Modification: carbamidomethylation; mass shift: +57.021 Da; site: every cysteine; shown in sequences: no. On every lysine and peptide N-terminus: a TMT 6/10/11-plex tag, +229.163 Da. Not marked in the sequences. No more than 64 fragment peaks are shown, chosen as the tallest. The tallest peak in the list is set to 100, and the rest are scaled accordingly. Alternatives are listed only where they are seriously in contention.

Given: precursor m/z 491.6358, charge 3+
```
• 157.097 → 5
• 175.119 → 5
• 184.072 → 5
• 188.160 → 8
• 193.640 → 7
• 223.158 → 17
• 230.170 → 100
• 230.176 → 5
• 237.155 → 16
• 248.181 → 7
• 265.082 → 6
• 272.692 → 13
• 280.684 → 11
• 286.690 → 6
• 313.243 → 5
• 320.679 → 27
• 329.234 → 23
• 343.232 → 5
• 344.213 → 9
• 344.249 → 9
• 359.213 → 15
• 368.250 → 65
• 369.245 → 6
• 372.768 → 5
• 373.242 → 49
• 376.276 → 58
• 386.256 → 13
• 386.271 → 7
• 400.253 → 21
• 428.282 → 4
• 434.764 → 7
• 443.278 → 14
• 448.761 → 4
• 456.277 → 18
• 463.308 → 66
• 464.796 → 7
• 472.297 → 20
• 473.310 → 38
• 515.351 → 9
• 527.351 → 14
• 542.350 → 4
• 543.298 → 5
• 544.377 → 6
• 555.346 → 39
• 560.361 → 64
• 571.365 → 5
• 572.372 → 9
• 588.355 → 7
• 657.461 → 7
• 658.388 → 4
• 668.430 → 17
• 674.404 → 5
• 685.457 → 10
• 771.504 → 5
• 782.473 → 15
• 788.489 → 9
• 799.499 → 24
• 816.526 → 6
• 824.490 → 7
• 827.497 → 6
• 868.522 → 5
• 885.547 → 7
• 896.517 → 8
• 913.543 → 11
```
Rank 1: RSVLNNPSK
Estimated probability: 0.99
Calculated mass: 1471.8877 Da
Mass error: -1.4 ppm
Share of listed intensity explained: 54%
Backbone bonds with an ion: 8 of 8
Precursor neutral mass: 1471.886 Da
Order not fixed by the main ion series: none
Peak annotations: 193.640 = b1++, 230.170 = tag ion, 237.155 = b2++, 280.684 = y3++, 286.690 = b3++, 343.232 = b4++, 376.276 = y1, 386.271 = b1, 400.253 = b5++, 448.761 = b6-NH3++, 456.277 = b2-NH3, 463.308 = y2, 542.350 = y3-H2O, 544.377 = a3, 555.346 = b3-NH3, 560.361 = y3, 572.372 = b3, 657.461 = a4, 668.430 = b4-NH3, 674.404 = y4, 685.457 = b4, 771.504 = a5, 782.473 = b5-NH3, 799.499 = b5, 885.547 = a6, 896.517 = b6-NH3, 913.543 = b6

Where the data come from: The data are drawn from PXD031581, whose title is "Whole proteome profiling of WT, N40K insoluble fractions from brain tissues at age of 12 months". The sample originates from Mus musculus. Sample details: run type: fraction series; material: hippocampus; time: 12 months of age; extract: RIPA-insoluble fraction (8 M urea, 2% SDS); tmt mix: wild type and N40K transgenic; fraction: 15. Enzyme used for proteolysis: trypsin. Acquisition details: instrument Q Exactive HF, fragmentation HCD.